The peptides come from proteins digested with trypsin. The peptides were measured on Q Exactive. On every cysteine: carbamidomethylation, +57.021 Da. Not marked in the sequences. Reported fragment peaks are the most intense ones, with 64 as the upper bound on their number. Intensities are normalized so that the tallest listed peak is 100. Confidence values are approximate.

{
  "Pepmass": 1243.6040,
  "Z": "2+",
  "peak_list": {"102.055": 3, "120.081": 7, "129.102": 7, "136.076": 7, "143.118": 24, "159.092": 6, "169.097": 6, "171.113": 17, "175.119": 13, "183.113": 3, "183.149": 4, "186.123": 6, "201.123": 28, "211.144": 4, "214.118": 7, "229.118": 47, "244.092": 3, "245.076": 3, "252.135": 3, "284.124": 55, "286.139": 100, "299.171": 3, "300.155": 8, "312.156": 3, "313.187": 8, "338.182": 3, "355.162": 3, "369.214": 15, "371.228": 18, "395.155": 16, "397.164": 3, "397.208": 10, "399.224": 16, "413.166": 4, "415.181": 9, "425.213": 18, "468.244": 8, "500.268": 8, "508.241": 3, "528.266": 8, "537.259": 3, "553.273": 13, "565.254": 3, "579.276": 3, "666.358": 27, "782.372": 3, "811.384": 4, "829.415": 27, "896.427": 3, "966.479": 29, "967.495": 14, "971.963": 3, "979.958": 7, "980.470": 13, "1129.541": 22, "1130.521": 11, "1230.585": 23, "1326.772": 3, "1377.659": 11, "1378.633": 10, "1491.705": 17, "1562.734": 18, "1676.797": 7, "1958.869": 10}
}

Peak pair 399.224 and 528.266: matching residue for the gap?
The residue mass of glutamate (E) is 129.043, which matches the gap of 129.042.

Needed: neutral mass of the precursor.
With 1.00728 as the proton mass, (m/z − 1.00728) × 2 = 2485.193 Da.

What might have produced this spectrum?
DLGIEPADIANFTYHYLQSYR
Confidence in the match: confident, 99%

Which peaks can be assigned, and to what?
102.055 is Imm-E; 120.081 is Imm-F; 136.076 is Imm-Y; 143.118 is LG-CO internal; 169.097 is PA internal; 171.113 is LG internal; 175.119 is y1; 201.123 is a2; 229.118 is b2; 284.124 is PAD internal; 286.139 is b3; 299.171 is IAN internal; 300.155 is GIE internal; 338.182 is y2; 371.228 is a4; 397.208 is GIEP internal; 399.224 is b4; 413.166 is EPAD internal; 425.213 is y3; 468.244 is PADIA internal; 500.268 is a5; 528.266 is b5; 553.273 is y4; 666.358 is y5; 811.384 is b8; 829.415 is y6; 966.479 is y7; 1129.541 is y8; 1230.585 is y9; 1377.659 is y10; 1491.705 is y11; 1562.734 is y12

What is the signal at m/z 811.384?
At m/z 811.384: b8, corresponding to the first 8 residues (DLGIEPAD), charge 1+.